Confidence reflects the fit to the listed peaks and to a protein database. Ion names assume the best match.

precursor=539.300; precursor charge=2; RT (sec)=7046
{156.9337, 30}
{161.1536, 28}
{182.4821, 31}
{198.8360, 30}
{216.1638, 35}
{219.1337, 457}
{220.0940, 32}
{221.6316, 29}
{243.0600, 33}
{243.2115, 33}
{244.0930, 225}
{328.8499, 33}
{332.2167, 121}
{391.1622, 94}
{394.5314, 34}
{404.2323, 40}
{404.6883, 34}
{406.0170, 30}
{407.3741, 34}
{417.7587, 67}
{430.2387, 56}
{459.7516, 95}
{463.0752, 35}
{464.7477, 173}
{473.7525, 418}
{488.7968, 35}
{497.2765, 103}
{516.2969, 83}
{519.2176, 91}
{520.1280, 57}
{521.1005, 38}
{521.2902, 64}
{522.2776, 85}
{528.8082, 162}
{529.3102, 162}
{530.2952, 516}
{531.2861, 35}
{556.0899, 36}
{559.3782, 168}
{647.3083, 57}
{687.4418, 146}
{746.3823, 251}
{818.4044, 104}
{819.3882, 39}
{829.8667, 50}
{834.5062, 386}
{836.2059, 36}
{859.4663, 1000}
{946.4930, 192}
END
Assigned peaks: 219.1337 y2; 244.0930 b2; 332.2167 y3; 391.1622 b3; 417.7587 y7 2+; 430.2387 b7 2+; 464.7477 b8-H2O 2+; 473.7525 b8 2+; 519.2176 b4; 530.2952 parent-H2O 2+; 559.3782 y5; 647.3083 b5; 687.4418 y6; 746.3823 b6; 834.5062 y7; 859.4663 b7; 946.4930 b8
Leading candidate: DQFQKVLSL, probability 0.99
PTMs: none | Molecular formula: C49H80N12O15 | Calculated mass: 1076.5866 Da | Bond coverage: 7 of 8 | Taxon: Homo sapiens | Measured neutral mass: 1076.585 Da

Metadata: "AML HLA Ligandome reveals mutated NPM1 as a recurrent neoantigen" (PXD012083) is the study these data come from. This sample is of Homo sapiens origin. Sample details: material: peripheral blood mononuclear cells; clinical group: acute myeloid leukemia; extract: HLA-bound peptides (immunoprecipitation). Protease: none. How were the ions fragmented? By CID.